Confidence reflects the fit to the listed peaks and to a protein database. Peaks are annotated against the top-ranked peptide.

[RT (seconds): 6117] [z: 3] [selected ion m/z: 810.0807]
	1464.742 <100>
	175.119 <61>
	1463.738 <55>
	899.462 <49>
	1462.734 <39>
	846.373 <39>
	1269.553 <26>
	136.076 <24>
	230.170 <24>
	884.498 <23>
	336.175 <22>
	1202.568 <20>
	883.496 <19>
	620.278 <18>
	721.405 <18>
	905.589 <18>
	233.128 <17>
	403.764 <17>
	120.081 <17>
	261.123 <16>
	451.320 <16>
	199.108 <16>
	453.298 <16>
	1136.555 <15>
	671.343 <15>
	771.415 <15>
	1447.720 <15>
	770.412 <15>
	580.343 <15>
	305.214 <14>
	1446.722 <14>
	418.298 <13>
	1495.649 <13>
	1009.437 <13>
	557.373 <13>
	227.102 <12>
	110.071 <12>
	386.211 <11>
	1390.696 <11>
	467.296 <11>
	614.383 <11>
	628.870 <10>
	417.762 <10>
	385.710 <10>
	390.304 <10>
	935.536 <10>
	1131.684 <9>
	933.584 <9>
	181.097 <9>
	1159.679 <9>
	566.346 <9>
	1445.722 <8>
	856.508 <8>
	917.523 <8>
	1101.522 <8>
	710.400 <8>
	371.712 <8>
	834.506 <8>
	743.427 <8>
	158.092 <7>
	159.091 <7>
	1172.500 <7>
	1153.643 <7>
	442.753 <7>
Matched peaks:
  175.119 y1 +R
  620.278 y5
  846.373 y7 +PE
  1009.437 y8 +Y
  1172.500 y9 +Y
  1269.553 y10 +P
  1495.649 y12 +PE
  417.762 b4++
  933.584 b5 +V
  467.296 b5++
  1159.679 b7 +PE
  580.343 b7++
  628.870 b8++ +P
  710.400 b9++ +Y
  158.092 y1-NH3
  557.373 b2-NH3
  905.589 a5
  1131.684 a7
  136.076 Imm-Y
  159.091 Imm-W
  305.214 tag ion
Proposed sequence: [TMTpro]-RLPYVPEPYYPESGWDR - 98%
Modifications: a TMTpro tag on the N-terminus
Formula: C108[13C]7H163N25[15N]2O31
Calculated monoisotopic mass: 2427.2184 Da
Mass error: +0.8 ppm
Explained intensity: 31%
Bonds covered: 8 of 16
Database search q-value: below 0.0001
Observed mass: 2427.220 Da
Likely co-fragmented peptide: [TMTpro]-LTSDLTFAYER/2 at m/z 810.43, with b4 721.405, y7 899.462, b6 935.536, y9 1101.522, b8 1153.643, y10 1202.568

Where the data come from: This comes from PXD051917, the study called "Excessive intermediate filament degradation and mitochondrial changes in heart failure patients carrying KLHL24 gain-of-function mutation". The sample was sourced from Homo sapiens. enzyme=trypsin. The mass spectrometer used was Orbitrap Exploris 480, with HCD as the fragmentation method.